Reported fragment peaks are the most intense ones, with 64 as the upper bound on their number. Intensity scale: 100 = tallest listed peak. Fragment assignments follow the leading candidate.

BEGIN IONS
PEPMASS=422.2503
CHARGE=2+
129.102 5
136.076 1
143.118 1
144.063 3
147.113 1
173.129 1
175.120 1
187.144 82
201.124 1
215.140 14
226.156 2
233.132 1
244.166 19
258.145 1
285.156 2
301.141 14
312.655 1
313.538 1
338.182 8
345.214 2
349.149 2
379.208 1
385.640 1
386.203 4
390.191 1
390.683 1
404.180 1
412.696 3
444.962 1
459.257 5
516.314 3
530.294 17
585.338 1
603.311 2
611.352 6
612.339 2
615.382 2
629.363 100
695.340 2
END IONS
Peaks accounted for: 147.113 y1 +K, 244.166 y2 +P, 345.214 y3 +T, 459.257 y4 +N, 530.294 y5 +A, 629.363 y6 +V, 215.140 b2 +TI, 129.102 y1-H2O, 226.156 y2-H2O, 611.352 y6-H2O, 612.339 y6-NH3, 187.144 a2, 285.156 internal-VAN, 386.203 internal-VANT
Best candidate: TIVANTPK (99%)
Chemical formula: C37H66N10O12
Monoisotopic mass: 842.4862 Da
Error: -0.1 ppm
Share of listed intensity explained: 82%
Bonds covered: 6 of 7
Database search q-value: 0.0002
Measured neutral mass: 842.486 Da
Stretches of unproven order: T1-I2

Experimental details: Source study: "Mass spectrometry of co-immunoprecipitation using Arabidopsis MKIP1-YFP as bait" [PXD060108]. In terms of species, the sample is from Arabidopsis thaliana. Experimental condition: strain: Col-0; extract: anti-YFP co-immunoprecipitate. Protein digestion was performed with trypsin. Data acquired on Q Exactive. Fragment peaks have been charge-reduced to 1+ wherever their charge could be determined.